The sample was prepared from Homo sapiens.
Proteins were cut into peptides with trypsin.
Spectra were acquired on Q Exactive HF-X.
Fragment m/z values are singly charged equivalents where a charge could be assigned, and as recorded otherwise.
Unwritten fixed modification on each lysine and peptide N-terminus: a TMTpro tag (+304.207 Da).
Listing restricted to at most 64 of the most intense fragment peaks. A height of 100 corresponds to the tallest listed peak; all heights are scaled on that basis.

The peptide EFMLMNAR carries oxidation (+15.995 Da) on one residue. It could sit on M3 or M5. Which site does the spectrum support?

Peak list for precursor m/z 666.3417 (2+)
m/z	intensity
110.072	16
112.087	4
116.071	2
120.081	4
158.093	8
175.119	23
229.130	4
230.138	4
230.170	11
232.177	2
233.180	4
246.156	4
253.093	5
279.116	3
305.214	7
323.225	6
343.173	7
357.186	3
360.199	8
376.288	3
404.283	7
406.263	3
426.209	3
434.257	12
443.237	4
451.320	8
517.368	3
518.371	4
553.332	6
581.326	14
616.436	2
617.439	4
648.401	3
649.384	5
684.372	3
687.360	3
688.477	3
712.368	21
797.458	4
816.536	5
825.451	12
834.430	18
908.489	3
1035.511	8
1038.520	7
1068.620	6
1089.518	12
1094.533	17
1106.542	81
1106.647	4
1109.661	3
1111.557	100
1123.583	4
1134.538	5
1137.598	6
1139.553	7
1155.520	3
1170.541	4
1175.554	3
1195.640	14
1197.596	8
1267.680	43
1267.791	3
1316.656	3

It is M5, and not M3, that fits b3+ at 712.368 and b4+ at 825.451. The modification is placed on M5, which gives EFMLM[Oxidation]NAR.

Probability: 99%
Matched peaks:
y1+ 175.119
y2+ 246.156
y3+ 360.199
b1+ 434.257
b2+ 581.326
b3+ 712.368
b4+ 825.451
y1-NH3+ 158.093
y2-NH3+ 229.130
y3-NH3+ 343.173
y4-CH4SO+ 443.237
y6-CH4SO+ 687.360
y7-CH4SO+ 834.430
b5-CH4SO+ 908.489
b7-H2O+ 1139.553
a1+ 406.263
a2+ 553.332
a3+ 684.372
a4+ 797.458
immonium R-NH3 112.087
immonium F 120.081
intact tag 305.214